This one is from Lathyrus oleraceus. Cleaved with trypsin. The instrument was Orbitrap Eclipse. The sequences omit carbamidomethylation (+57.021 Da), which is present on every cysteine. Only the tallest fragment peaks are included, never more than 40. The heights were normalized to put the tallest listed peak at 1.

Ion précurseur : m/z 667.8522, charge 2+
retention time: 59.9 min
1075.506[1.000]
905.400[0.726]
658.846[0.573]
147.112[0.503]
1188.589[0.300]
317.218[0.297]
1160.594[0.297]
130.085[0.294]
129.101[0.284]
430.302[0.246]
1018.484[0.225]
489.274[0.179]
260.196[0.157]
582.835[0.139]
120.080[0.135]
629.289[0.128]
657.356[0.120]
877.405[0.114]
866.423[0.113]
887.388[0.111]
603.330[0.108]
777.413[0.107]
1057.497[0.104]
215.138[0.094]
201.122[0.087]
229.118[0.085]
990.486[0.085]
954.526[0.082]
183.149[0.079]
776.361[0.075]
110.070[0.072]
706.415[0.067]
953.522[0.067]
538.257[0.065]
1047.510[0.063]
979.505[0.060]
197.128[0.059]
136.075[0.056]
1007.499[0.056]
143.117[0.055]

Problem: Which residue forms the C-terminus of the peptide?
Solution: Lysine, symbol K.

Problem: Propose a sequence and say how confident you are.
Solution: EIDRDFEIGIK
Probability: 0.99

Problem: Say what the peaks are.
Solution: {"1075.51": "b9", "905.40": "b7", "658.85": "precursor-H2O(2+)", "147.11": "y1", "1188.59": "b10", "317.22": "y3", "1160.59": "a10", "130.09": "y1-NH3", "129.10": "y1-H2O", "430.30": "y4", "1018.48": "b8", "489.27": "y8(2+)", "260.20": "y2", "120.08": "imm F", "629.29": "b5", "877.41": "a7", "887.39": "b7-H2O", "603.33": "y10(2+)", "1057.50": "b9-H2O", "215.14": "a2", "201.12": "int(ID-CO)", "229.12": "int(ID)", "990.49": "a8", "776.36": "b6", "706.42": "y6", "538.26": "b9(2+)", "1047.51": "a9"}

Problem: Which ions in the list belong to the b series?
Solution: b5, b6, b7, b8, b9 and b10.

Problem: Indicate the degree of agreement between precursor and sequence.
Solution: We calculate m/z 667.8512, so the error is +1.5 ppm.

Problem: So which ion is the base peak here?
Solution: At m/z 1075.506: b9, corresponding to the first 9 residues (EIDRDFEIG), charge 1+.

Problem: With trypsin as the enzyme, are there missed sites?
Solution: Total missed: 1 (after R4).